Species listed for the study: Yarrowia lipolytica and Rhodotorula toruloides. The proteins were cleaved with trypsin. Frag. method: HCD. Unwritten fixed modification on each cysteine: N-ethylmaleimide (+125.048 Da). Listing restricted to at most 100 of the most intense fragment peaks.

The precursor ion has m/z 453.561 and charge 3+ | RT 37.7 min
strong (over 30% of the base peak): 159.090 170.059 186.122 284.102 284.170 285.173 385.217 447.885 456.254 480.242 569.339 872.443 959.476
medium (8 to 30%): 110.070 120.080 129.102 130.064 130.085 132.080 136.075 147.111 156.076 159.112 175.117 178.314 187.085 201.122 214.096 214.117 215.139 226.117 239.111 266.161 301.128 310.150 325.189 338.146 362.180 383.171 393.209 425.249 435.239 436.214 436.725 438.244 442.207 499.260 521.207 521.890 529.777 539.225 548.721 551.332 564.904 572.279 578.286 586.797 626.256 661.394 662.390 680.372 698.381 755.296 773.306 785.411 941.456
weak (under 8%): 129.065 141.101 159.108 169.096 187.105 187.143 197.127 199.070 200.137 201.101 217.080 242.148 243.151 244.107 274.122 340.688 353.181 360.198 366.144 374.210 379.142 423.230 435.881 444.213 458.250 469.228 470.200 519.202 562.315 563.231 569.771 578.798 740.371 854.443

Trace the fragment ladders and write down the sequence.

The precursor sits at m/z 453.561 with charge 3+, so the neutral mass is 1357.661 Da.

The y ions, taken from the C-terminus, build up from water plus a proton (19.018):
y1 147.111: +128.093 = K
y2 284.170: +137.059 = H
y3 385.217: +101.047 = T
y4 456.254: +71.037 = A
y5 569.339: +113.085 = L/I
y6 698.381: +129.042 = E
y7 785.411: +87.030 = S
y8 872.443: +87.032 = S
y9 959.476: +87.033 = S
Difference between MH+ and the last y ion: 399.19 = a gap that this step does not resolve

Combined: <399.19>SSSELATHK. These steps give only the mass of each gap. I and L are not distinguished.

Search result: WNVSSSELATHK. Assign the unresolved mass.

399.19 Da is WNV, whose residues add up to 399.191.
Total: 1357.663 Da calculated, 1357.661 Da from the precursor.

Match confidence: 0.99
Fragment matches: 110.070 [imm(H)], 129.102 [y1-H2O], 130.085 [y1-NH3], 147.111 [y1], 159.090 [imm(W)], 159.112 [int(VS-CO)], 169.096 [int(VS-H2O)], 186.122 [int(NV-CO)], 187.105 [int(VS)], 199.070 [int(SE-H2O)], 214.117 [int(NV)], 217.080 [int(SE)], 239.111 [int(TH)], 266.161 [y2-H2O], 284.102 [b2-NH3], 284.170 [y2], 285.173 [y5^2], 301.128 [b2], 310.150 [int(ATH)], 340.688 [y6-H2O^2], 383.171 [b3-NH3], 385.217 [y3], 393.209 [y7^2], 436.725 [y8^2], 438.244 [y4-H2O], 447.885 [p-NH3^3], 456.254 [y4], 470.200 [b4-NH3], 480.242 [y9^2], 529.777 [y10^2], 551.332 [y5-H2O], 569.339 [y5], 578.286 [y11-NH3^2], 586.797 [y11^2], 680.372 [y6-H2O], 698.381 [y6], 773.306 [b7-NH3], 785.411 [y7], 872.443 [y8], 941.456 [y9-H2O], 959.476 [y9]